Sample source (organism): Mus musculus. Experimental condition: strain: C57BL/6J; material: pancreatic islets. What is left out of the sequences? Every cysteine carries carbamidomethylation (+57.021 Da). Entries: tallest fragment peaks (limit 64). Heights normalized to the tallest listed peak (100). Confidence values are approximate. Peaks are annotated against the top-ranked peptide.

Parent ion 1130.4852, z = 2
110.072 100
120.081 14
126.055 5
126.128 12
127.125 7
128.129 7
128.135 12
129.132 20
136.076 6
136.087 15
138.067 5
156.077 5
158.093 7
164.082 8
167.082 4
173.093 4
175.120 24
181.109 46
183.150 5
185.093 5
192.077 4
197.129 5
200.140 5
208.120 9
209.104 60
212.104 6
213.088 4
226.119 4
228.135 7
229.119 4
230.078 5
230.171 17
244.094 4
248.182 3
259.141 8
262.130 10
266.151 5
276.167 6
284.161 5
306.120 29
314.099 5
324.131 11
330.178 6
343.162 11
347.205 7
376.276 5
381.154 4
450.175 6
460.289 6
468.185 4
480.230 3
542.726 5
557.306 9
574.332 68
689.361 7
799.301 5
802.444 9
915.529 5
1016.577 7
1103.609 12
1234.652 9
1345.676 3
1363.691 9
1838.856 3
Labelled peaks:
110.07  immonium H
120.08  immonium F
158.09  y1-NH3
173.09  AT internal
175.12  y1
181.11  a2
200.14  NL-CO internal
209.10  b2
228.14  NL internal
229.12  LD internal
230.08  DN internal
244.09  ADG internal
259.14  y2-NH3
276.17  y2
306.12  b3-H2O
324.13  b3
330.18  y3-NH3
343.16  LDN internal
347.21  y3
381.15  b4
450.18  b5-H2O
460.29  y4
468.19  b5
557.31  y5-NH3
574.33  y5
689.36  y6
799.30  b8-H3PO4
802.44  y7
915.53  y8
1016.58  y9
1103.61  y10
1234.65  y11
1345.68  y12-H2O
1363.69  y12
1838.86  y17-H3PO4
Best match: HADGSFS[Phospho]DEMSTILDNLATR
Estimated probability: 0.85
Could also be: HADGS[Phospho]FSDEMSTILDNLATR, 0.15
Precursor error: +1.9 ppm
Explained intensity: 72%
Cleavages seen: 16 of 19
Source protein: Pro-glucagon (Gcg, P55095)
Location: 146-165
Order not fixed by the main ion series: H1-A2, F6-D8